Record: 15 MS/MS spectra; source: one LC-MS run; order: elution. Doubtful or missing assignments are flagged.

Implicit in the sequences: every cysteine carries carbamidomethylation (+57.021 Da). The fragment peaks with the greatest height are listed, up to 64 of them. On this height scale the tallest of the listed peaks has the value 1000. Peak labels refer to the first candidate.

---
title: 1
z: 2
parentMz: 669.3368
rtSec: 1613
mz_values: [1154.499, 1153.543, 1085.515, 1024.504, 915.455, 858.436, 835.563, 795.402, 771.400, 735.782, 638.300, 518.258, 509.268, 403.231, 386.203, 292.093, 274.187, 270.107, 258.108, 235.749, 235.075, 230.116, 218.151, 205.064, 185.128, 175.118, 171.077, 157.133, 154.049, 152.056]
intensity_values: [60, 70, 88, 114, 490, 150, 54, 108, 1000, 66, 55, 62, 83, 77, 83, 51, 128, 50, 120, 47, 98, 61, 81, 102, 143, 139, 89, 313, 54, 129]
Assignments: 157.133 is a2, 185.128 is b2, 218.151 is y2, 509.268 is y4, 795.402 is y7, 1024.504 is y9, 1153.543 is y10
Top hit: ALETQNTAYQAK - 85%; else none of these - 15%
Theoretical neutral mass: 1336.6623 Da
Matched intensity: 22%
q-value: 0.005
Protein: Flagellar hook-associated protein 2 (fliD3, Q1LBH5)
Measured neutral mass: 1336.659 Da
Residues the ladder does not order: A1-L2, T4-Q5, N6-A8, Y9-Q10, A11-K12
Another precursor seems to contribute: STSM[Oxidation]GSPGVDEVR, 2+, precursor 669.30. Ions: 175.118 is y1, 274.187 is y2, 403.231 is y3, 518.258 is y4, 771.400 is y7, 858.436 is y8, 915.455 is y9

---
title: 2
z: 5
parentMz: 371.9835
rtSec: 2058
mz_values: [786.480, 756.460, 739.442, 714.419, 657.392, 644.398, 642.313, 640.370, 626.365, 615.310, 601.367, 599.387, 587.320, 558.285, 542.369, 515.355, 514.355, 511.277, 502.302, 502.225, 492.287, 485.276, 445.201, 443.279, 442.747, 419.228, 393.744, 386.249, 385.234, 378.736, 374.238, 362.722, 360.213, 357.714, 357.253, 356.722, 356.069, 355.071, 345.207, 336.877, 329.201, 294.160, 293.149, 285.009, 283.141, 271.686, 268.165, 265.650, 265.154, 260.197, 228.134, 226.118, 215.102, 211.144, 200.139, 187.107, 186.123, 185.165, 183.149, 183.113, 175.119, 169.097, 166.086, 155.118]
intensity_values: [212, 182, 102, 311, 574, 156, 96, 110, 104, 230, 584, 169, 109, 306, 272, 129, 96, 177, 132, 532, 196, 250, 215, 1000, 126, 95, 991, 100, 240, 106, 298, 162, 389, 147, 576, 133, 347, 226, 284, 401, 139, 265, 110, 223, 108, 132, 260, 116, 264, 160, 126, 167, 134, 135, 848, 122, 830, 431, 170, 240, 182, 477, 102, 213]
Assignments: 175.119 is y1, 511.277 is y4, 642.313 is y5
Top hit: TGGEHFDKASALMAHQR - 40%; else none of these - 60%
Measured neutral mass: 1854.881 Da

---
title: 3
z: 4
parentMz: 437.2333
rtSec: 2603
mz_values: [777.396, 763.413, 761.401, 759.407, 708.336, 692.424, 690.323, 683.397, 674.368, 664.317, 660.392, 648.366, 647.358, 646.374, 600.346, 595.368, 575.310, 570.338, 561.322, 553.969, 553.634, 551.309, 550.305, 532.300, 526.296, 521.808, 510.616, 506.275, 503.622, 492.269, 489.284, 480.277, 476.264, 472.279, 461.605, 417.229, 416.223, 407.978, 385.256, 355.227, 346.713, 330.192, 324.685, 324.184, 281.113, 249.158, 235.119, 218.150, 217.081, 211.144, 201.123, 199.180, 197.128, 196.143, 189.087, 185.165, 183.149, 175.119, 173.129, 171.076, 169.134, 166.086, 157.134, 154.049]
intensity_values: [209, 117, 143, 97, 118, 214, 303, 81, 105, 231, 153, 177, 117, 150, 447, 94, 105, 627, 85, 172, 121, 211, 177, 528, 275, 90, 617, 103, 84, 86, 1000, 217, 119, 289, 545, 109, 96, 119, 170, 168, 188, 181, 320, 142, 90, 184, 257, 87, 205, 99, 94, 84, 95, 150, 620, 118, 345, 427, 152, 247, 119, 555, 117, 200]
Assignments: 175.119 is y1, 189.087 is a2, 217.081 is b2, 346.713 is y6-17^2+, 355.227 is y6^2+, 385.256 is y3, 461.605 is y12^3+, 472.279 is y8^2+, 510.616 is y13^3+, 521.808 is y9^2+, 553.634 is y14^3+, 553.969 is y14^3+ isotope, 570.338 is y10^2+, 595.368 is y5-17, 683.397 is y12-17^2+, 692.424 is y6-17, 777.396 is b14-18^2+
Top hit: SEM[Oxidation]SRPVSFPARPIR - 98%
Theoretical neutral mass: 1744.9043 Da
Matched intensity: 35%
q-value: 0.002
Protein: Extra-cytoplasmic Solute Receptor (bug, Q1LI94)
Measured neutral mass: 1744.904 Da
Residues the ladder does not order: S4-R5, S8-F9, P10-R12, P13-I14

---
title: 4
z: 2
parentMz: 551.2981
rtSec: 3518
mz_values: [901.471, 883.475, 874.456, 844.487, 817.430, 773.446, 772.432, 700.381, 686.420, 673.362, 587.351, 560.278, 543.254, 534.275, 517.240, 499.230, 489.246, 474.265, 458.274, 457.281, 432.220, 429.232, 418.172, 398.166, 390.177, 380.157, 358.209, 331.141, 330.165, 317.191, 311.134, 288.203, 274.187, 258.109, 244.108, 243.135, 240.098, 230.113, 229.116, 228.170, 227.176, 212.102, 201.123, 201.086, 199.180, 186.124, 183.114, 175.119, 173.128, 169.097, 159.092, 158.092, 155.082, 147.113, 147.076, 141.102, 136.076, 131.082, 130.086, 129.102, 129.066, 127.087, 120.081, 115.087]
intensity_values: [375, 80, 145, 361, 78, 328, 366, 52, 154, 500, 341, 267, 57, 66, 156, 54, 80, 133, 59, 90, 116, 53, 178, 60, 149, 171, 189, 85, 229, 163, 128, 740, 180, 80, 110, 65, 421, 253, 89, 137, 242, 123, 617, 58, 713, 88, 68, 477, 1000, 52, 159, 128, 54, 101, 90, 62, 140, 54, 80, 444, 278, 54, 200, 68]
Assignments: 158.092 is y1-17, 173.128 is a2, 175.119 is y1, 183.114 is b2-18, 201.123 is b2, 258.109 is int(DAA), 317.191 is y3, 330.165 is b3, 429.232 is b4, 432.220 is y4, 543.254 is y5-17, 560.278 is y5, 673.362 is y6, 772.432 is y7, 901.471 is y8
Top hit: SLEVLQDAAR - 98%
Theoretical neutral mass: 1100.5826 Da
Matched intensity: 35%
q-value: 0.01
Protein: DNA 3'-5' helicase (uvrD, Q1LK20)
Measured neutral mass: 1100.582 Da
Residues the ladder does not order: S1-L2

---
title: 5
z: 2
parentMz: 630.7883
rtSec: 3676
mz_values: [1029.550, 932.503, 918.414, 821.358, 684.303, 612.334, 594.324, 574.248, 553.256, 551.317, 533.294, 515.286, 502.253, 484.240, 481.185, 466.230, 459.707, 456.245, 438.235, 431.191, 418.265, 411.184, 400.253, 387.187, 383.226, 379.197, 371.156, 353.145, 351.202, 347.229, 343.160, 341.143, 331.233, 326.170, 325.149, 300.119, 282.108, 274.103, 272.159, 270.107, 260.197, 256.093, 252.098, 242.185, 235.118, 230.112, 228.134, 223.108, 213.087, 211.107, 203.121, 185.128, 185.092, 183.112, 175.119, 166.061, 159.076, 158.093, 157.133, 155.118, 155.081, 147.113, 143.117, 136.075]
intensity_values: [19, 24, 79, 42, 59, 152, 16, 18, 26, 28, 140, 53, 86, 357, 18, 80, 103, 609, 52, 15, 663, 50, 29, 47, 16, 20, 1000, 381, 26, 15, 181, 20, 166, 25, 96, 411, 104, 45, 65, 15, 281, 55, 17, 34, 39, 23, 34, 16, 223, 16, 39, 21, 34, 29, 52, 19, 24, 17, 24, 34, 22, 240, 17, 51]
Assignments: -
Top hit: none found
Measured neutral mass: 1259.562 Da

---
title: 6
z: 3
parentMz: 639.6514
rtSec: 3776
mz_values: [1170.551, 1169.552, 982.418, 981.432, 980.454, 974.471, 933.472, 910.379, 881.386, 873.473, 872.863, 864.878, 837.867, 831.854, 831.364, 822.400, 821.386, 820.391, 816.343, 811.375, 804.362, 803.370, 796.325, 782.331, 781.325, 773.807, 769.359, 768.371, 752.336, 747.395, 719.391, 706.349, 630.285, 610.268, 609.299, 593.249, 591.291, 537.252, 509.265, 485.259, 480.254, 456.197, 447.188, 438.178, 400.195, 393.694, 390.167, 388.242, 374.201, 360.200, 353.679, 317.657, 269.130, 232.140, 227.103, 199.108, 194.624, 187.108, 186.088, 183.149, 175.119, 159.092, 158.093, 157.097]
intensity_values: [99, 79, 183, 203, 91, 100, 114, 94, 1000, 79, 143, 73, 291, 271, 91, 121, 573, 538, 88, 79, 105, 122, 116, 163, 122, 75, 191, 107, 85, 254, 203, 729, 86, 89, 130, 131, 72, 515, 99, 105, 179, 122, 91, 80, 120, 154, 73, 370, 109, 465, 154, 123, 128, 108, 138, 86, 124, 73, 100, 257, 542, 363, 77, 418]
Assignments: -
Top hit: no peptide assigned
Measured neutral mass: 1915.932 Da
Seems to contain ions of: EQHGSAWNAINPEYAAR, 3+, precursor 638.63. Ions: 175.119 is y1, 480.254 is y4, 609.299 is y5, 706.349 is y6, 820.391 is y7, 910.379 is b8

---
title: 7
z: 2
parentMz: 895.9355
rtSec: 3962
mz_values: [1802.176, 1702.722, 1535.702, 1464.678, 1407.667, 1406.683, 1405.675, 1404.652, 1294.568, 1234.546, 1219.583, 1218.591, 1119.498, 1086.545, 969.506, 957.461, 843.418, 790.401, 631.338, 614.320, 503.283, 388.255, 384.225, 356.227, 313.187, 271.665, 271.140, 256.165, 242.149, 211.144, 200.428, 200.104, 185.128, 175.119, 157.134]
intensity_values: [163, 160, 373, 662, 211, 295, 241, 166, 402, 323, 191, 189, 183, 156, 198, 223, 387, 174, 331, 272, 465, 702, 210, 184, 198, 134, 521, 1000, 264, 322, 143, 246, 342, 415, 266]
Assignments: -
Top hit: no confident match
Measured neutral mass: 1789.856 Da

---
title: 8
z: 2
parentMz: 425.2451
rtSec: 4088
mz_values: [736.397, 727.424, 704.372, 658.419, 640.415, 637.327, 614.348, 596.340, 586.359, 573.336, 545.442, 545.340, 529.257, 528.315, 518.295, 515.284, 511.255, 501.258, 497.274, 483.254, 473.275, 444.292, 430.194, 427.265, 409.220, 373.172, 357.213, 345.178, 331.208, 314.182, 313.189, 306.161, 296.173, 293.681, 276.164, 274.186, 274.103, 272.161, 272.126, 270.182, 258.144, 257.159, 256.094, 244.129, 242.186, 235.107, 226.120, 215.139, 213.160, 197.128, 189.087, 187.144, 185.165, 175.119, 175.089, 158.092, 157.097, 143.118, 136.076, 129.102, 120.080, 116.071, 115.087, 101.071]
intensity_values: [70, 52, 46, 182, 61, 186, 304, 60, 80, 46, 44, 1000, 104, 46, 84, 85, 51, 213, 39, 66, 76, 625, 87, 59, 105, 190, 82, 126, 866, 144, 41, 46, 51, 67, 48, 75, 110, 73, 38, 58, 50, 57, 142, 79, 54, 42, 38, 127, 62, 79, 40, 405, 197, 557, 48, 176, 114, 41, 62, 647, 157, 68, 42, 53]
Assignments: 120.080 is immonium F, 158.092 is y1-17, 175.119 is y1, 185.165 is a2, 213.160 is b2, 409.220 is y3, 637.327 is y5, 736.397 is y6
Top hit: IVLDFSR - 30%; else none of these - 70%
Measured neutral mass: 848.476 Da
Another precursor seems to contribute: IKDTGVITLGVR, 3+, precursor 424.59. Ions: 242.186 is b2, 274.186 is y2, 331.208 is y3, 357.213 is b3, 444.292 is y4, 515.284 is b5, 545.340 is y5, 614.348 is b6, 658.419 is y6

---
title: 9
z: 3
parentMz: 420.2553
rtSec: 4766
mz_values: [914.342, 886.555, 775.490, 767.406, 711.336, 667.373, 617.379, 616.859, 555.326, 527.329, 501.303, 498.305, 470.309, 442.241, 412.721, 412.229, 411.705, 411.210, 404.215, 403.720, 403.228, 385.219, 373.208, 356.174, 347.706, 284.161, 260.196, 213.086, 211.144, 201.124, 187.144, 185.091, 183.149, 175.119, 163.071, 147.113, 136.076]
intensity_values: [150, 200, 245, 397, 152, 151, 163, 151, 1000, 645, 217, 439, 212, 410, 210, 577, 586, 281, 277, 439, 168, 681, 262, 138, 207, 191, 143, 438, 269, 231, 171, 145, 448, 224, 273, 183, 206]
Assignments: 163.071 is y2, 373.208 is y4, 385.219 is b3, 470.309 is a4, 498.305 is b4, 501.303 is y5, 886.555 is b7
Top hit: RVEIFLKPISG - 85%; else none of these - 15%
Theoretical neutral mass: 1257.7445 Da
Matched intensity: 20%
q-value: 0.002
Protein: Outer membrane protein, OmpA/MotB family(Modular protein) (ompA, Q1LJN5)
Measured neutral mass: 1257.744 Da
Residues the ladder does not order: R1-E3, F5-L6, P8-I9, S10-G11

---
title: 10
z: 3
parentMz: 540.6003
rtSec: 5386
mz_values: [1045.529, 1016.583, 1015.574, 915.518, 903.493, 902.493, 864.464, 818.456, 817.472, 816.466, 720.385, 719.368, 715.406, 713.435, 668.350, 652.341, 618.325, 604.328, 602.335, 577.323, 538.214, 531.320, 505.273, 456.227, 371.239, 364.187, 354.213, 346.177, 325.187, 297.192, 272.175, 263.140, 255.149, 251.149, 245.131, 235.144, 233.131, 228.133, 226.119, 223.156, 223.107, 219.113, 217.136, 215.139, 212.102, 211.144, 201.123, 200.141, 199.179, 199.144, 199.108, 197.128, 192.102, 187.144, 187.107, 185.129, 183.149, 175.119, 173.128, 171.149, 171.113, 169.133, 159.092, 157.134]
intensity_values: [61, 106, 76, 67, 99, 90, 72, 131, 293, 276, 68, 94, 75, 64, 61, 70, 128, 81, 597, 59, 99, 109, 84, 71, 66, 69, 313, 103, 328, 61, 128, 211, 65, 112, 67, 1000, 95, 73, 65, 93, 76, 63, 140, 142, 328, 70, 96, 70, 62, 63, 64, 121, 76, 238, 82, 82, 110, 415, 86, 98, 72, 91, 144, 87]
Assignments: -
Top hit: unknown
Measured neutral mass: 1618.779 Da

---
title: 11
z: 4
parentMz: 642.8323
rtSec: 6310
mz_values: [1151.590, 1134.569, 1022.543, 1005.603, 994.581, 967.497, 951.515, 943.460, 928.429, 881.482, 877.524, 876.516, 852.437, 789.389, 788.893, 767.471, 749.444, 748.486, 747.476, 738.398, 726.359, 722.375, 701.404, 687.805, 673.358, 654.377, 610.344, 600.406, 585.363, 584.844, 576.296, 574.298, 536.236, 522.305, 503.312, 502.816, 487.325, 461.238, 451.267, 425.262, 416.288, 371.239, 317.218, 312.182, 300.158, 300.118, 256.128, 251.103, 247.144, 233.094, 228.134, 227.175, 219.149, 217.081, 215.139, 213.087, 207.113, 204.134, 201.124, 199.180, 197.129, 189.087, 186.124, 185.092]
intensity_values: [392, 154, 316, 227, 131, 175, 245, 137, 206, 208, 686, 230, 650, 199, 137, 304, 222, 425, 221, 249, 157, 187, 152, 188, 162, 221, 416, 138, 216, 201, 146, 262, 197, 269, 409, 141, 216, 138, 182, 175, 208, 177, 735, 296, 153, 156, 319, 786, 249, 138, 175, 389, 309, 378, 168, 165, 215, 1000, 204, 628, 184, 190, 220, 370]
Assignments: 654.377 is b6, 687.805 is y13^2+, 726.359 is y7, 738.398 is b14-18^2+, 749.444 is b7-18, 767.471 is b7, 928.429 is y9, 994.581 is b9
Top hit: RPLVMGILNVTPDSFSDGGQHATR - 30%; else ILILDNHDDFGGHAKRNEFTVR picked at isotope +1 - 10%; else none of these - 60%
Another sequence also explains some of the peaks.
Measured neutral mass: 2567.300 Da

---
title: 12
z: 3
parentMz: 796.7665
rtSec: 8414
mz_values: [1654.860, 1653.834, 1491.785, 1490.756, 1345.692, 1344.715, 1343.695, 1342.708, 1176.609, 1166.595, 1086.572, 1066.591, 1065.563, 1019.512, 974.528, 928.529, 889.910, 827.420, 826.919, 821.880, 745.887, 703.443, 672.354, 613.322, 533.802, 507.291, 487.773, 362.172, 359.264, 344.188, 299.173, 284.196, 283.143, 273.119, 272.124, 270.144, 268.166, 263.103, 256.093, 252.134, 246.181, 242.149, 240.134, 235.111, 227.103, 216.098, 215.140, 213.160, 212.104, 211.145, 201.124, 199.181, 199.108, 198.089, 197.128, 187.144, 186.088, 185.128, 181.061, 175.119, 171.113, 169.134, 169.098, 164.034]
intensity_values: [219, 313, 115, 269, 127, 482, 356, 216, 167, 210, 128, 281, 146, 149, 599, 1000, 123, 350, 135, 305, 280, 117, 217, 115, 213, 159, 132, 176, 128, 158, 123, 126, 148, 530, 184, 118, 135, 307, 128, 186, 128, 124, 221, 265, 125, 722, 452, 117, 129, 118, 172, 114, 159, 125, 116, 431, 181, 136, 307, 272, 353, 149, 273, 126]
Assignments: 187.144 is a2, 197.128 is y3^2+, 215.140 is b2, 246.181 is y2, 487.773 is y9^2+, 507.291 is y5, 974.528 is y9, 1176.609 is y11, 1344.715 is y13
Top hit: TLLAQGLEFAPATTPEQLGGFVK - 80%; else none of these - 20%
Measured neutral mass: 2387.278 Da

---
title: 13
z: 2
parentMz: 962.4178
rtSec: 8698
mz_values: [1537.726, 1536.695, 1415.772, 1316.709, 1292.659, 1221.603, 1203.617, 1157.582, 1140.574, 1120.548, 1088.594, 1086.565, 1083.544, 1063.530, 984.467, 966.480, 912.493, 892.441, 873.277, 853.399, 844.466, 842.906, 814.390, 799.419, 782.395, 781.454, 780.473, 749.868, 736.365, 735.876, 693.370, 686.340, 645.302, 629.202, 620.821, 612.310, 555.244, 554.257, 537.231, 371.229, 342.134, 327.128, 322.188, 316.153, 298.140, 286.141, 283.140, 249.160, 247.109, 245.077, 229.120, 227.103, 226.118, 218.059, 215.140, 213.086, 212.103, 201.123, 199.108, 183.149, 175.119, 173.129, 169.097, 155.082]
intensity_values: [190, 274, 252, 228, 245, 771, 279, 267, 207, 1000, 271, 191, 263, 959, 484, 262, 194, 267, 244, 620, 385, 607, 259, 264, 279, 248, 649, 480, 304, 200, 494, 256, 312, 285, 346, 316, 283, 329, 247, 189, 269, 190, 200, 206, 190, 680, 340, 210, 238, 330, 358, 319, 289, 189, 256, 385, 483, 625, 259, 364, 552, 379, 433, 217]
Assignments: -
Top hit: unknown
Measured neutral mass: 1922.821 Da

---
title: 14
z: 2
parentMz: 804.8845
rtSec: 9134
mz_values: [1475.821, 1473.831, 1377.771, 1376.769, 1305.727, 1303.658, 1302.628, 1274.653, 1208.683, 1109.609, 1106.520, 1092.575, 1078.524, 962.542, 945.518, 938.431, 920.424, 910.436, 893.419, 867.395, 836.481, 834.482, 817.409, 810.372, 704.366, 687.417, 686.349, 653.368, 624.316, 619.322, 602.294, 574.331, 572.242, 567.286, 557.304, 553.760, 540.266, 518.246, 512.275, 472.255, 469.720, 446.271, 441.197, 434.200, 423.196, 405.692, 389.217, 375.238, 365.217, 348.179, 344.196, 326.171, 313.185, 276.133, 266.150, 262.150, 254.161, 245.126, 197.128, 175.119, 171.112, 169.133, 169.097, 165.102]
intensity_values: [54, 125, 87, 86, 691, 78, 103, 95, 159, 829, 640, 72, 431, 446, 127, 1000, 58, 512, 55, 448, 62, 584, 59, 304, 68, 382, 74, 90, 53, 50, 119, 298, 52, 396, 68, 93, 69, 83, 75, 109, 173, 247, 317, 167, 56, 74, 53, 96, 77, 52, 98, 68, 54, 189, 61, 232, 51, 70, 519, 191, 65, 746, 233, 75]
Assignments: -
Top hit: none found
Measured neutral mass: 1607.754 Da

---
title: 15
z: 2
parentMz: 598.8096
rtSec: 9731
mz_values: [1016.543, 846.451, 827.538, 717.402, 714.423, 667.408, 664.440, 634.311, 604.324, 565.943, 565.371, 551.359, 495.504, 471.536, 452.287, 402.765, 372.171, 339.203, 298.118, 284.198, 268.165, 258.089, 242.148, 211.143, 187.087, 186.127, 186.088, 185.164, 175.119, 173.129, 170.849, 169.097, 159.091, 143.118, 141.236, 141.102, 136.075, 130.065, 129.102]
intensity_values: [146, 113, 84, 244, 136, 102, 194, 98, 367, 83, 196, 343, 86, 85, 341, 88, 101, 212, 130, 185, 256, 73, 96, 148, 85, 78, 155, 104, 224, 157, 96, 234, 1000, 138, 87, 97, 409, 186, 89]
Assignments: -
Top hit: none found
Measured neutral mass: 1195.605 Da

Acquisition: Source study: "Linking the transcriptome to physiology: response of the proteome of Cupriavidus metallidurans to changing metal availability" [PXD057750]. Source species: Cupriavidus metallidurans CH34. Enzymatic digestion was performed using trypsin. Tandem mass spectra were obtained on Orbitrap Exploris 480 by means of HCD fragmentation.